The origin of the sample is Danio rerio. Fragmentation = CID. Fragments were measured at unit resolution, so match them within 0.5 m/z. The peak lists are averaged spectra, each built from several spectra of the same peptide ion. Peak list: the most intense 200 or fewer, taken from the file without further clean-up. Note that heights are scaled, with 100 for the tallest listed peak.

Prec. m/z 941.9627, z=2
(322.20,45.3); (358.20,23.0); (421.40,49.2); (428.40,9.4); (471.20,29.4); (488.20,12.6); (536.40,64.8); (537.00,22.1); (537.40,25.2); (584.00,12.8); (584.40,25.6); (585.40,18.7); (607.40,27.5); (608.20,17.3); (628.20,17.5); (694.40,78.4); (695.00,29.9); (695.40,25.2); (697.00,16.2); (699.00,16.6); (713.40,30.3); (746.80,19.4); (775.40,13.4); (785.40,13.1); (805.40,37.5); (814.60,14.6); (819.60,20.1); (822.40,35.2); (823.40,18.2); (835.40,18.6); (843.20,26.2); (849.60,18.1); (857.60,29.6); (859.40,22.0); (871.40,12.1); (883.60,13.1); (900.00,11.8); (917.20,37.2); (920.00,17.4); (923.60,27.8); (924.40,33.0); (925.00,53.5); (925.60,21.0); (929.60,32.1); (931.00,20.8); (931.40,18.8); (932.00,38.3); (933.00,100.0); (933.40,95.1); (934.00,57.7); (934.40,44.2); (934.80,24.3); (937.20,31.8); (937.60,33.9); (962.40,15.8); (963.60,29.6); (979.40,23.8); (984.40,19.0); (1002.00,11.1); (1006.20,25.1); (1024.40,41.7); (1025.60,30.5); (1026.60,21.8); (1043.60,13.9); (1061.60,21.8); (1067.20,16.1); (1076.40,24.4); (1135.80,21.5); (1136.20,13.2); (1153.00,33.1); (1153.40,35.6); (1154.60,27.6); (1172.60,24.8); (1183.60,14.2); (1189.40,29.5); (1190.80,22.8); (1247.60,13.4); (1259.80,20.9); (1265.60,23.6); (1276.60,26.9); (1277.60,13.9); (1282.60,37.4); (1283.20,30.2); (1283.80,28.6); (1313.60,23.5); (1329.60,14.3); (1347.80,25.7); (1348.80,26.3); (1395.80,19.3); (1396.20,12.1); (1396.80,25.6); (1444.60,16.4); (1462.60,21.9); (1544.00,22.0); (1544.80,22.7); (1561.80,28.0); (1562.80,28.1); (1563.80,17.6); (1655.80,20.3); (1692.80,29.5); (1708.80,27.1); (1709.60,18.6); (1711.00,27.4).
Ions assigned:
mz,ion
322.20,y2
421.40,y3
536.40,y4
607.40,y5
694.40,y6
822.40,y7
937.60,y8
1024.40,y9
1153.40,y10
1282.60,y11
1395.80,y12
1655.80,y14
488.20,b4
859.40,b7
1061.60,b9
1189.40,b10
1276.60,b11
1347.80,b12
1462.60,b13
1561.80,b14
1708.80,b15
1265.60,y11-NH3
358.20,b3-NH3
471.20,b4-NH3
584.40,b5-NH3
713.40,b6-NH3
1043.60,b9-H2O
1172.60,b10-NH3
1329.60,b12-H2O
1444.60,b13-H2O
1544.80,b14-NH3
933.00,precursor-H2O++
823.40,y7 isotope
1025.60,y9 isotope
1154.60,y10 isotope
1277.60,b11 isotope
1348.80,b12 isotope
1562.80,b14 isotope
Match: QVFLLEESDQSADVFR (99%)
Modifications: none | Molecular formula: C83H127N21O29 | Order not fixed by the main ion series: Q1-V2, F3-L4